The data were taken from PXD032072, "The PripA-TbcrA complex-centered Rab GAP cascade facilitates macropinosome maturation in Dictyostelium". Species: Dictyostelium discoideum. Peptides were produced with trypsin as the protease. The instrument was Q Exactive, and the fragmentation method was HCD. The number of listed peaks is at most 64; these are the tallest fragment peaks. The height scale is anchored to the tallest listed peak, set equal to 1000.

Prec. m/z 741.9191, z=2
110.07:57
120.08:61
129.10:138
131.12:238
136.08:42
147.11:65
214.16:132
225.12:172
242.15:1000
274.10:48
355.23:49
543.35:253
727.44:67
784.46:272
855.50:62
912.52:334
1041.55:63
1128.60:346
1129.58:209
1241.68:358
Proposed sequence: IQISEGAGPSPSIVK, probability 0.99
Chemical formula: C65H111N17O22 | Intensity explained: 83% | Measured neutral mass: 1481.824 Da
Identified fragments:
242.15,b2
1241.68,y13
1128.60,y12
912.52,y10
784.46,y8
543.35,y5
225.12,b2-17
129.10,y1-18
214.16,a2
727.44,y7
147.11,y1
855.50,y9
355.23,b3
274.10,internal SEG